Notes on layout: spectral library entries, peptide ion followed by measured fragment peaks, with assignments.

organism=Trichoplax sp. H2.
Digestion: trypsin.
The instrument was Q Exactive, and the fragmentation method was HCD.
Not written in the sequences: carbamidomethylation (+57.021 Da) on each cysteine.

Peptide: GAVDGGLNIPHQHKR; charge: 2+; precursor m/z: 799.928
(129.103;5); (133.043;5); (174.005;4); (175.119;33) "y1"; (204.306;4); (204.341;4); (230.076;4) "internal DGG"; (303.212;7) "y2"
(440.268;9) "y3"; (446.094;4); (568.328;6) "y4"; (571.834;7) "y9 2+"; (628.850;27) "y11 2+"; (686.867;7); (785.418;6) "y6-NH3"; (791.420;22) "p-NH3 2+"
(797.409;6) "b9"; (802.441;100) "y6"; (915.524;6) "y7"; (1029.569;9) "y8"; (1371.716;9) "y12"
Match confidence: 0.99

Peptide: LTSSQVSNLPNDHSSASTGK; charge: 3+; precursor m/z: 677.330
(142.122;39); (147.112;19) "y1"; (152.106;27); (157.061;4) "internal SS-H2O"; (169.133;7); (171.077;5) "internal TS-H2O"; (175.070;5) "internal SS"; (175.119;6)
(187.144;82) "a2"; (189.086;4) "internal TS"; (197.128;32) "b2-H2O"; (200.139;6) "internal QV-CO"; (202.083;31) "internal SN"; (204.135;18) "y2"; (212.103;5) "internal PN"; (215.139;60) "b2"
(216.098;23) "internal SQ"; (228.134;6) "internal QV"; (246.155;5); (250.119;5); (283.143;8) "internal VSN-H2O"; (284.160;21) "b3-H2O"; (285.119;13) "internal SSQ-H2O"; (301.150;8) "internal VSN"
(303.130;17) "internal SSQ"; (305.182;8) "y3"; (315.167;16) "internal SQV"; (339.167;6); (353.183;7); (392.215;8) "y4"; (402.196;13) "internal SSQV"; (414.237;5) "internal VSNL"
(436.076;5); (463.251;13) "y5"; (517.264;4) "b5"; (541.747;16) "y11-H2O 2+"; (541.928;6); (542.253;16) "y11-H2O 2+ iso1"; (548.279;6); (550.286;6) "y6"
(550.751;87) "y11 2+"; (570.944;5); (600.279;5); (607.295;17) "y12 2+"; (637.317;14) "y7"; (664.312;5) "y13 2+"; (707.828;45) "y14 2+"; (716.353;5)
(747.367;5); (757.361;38) "y15 2+"; (774.380;13) "y8"; (812.886;5) "y16-NH3 2+"; (835.395;5); (862.408;14); (864.913;5) "y17 2+"; (889.420;5)
(899.917;4) "y18-NH3 2+"; (908.433;19) "y18 2+"; (1003.448;5) "y10"; (1025.467;7); (1100.494;100) "y11"; (1139.516;5); (1213.600;12) "y12"; (1415.653;7)
Match confidence: 0.99

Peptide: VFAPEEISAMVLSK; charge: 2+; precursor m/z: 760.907
(112.051;5); (120.081;100) "imm. F"; (129.102;21) "y1-H2O"; (136.075;30); (138.106;5); (141.102;7); (143.358;4); (147.112;9) "y1"
(152.056;5); (157.134;5); (159.091;9); (169.133;7); (171.112;6); (175.118;21); (181.097;20); (185.165;6) "internal VL-CO"
(199.107;25) "internal PE-CO"; (201.087;5); (201.124;9) "internal IS"; (206.466;5); (213.159;9) "internal VL"; (215.138;8); (219.149;51) "a2"; (227.102;21) "internal PE"
(229.118;5); (233.164;81); (234.144;8) "y2"; (247.144;61) "b2"; (249.159;6); (261.159;25); (272.015;5); (276.151;5)
(277.154;7); (278.639;5); (296.123;4); (303.213;21); (314.169;5); (318.180;21) "b3"; (318.394;5); (318.746;5)
(347.226;8) "y3"; (356.145;9) "internal PEE"; (381.144;6); (446.291;5) "y4"; (470.343;4); (487.260;6); (536.874;4); (548.564;5)
(555.693;5); (577.337;6) "y5"; (584.291;6); (602.317;38) "y11 2+"; (607.107;5); (637.839;5) "y12 2+"; (715.325;17); (735.402;22) "y7"
(848.484;18) "y8"; (875.498;6); (977.530;11) "y9"; (1106.565;10) "y10"; (1203.618;34) "y11"; (1274.646;7) "y12"; (1429.645;9)
Match confidence: 0.99

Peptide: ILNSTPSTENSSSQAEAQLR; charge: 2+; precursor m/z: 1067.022
(175.119;25) "y1"; (199.181;12) "a2"; (202.081;10) "internal NS"; (227.174;41) "b2"; (228.134;8) "internal LN"; (267.107;8); (284.160;11); (341.217;26) "b3"
(380.191;9); (398.202;29); (415.182;7) "internal PSTE"; (416.260;11) "y3"; (487.293;25) "y4"; (493.274;14); (511.288;12) "b5-H2O"; (529.227;9) "internal PSTEN"
(529.299;8) "b5"; (616.336;10) "y5"; (688.383;11); (802.879;34) "y15 2+"; (902.476;10) "y8"; (989.498;9) "y9"; (1076.528;15) "y10"; (1134.927;7)
(1190.571;26) "y11"; (1319.632;11) "y12"; (1507.689;9) "y14"; (1604.748;100) "y15"
Match confidence: 0.99